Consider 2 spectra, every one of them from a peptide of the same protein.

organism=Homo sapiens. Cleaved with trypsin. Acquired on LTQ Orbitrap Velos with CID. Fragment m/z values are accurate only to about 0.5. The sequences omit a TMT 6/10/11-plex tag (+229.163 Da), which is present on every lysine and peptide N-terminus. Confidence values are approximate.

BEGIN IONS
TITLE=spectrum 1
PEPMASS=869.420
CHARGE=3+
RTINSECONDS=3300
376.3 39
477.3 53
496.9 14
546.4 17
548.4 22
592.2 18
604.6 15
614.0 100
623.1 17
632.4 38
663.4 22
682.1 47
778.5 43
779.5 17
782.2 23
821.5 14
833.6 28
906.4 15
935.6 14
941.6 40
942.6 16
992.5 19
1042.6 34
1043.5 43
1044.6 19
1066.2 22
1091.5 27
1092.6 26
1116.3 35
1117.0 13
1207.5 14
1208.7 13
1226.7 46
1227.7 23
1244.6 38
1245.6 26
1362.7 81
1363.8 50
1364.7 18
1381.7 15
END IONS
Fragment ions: 376.3: y1 +K; 477.3: y2 +T; 548.4: y3 +A; 663.4: y4 +D; 778.5: y5 +D; 941.6: y6 +Y; 1042.6: y7 +T; 1244.6: y8 +W(ox); 1043.5: y17++; 592.2: b3 +QYA; 821.5: b5 +ND; 935.6: b6 +N; 992.5: b7 +G; 496.9: b7++; 1091.5: b8 +V; 546.4: b8++; 632.4: b10++ +DG; 1362.7: b11 +V; 682.1: b11++; 833.6: b13++ +W(ox)T; 1116.3: b18++; 623.1: y8++ or b10-H2O++; 779.5: y5 isotope; 942.6: y6 isotope; 1363.8: b11 isotope
Sequence: QYANDNGVDGVW(ox)TYDDATK
Confidence: 90%

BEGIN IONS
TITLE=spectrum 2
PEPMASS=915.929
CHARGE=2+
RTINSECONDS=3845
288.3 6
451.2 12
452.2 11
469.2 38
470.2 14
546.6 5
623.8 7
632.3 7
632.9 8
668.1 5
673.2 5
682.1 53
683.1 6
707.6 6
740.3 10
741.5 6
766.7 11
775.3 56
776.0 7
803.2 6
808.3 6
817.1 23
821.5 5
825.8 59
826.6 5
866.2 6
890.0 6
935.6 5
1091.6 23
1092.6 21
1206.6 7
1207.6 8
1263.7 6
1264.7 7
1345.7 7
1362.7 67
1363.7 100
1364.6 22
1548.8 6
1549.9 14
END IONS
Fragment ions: 469.2: y3 +WTY; 740.3: y6 +DGV; 821.5: b5; 935.6: b6 +N; 1091.6: b8 +GV; 1206.6: b9 +D; 1263.7: b10 +G; 1362.7: b11 +V; 1548.8: b12 +W; 451.2: y3-H2O; 1345.7: b11-NH3; 470.2: y3 isotope; 741.5: y6 isotope
Sequence: QYANDNGVDGVWTY
Confidence: 99%

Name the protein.
Immunoglobulin G-binding protein G (spg, P06654, Streptococcus sp.).

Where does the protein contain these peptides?
QYANDNGVDGVWTY (328-341), QYANDNGVDGVWTYDDATK (328-346).

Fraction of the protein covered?
19 of 448 residues (4%).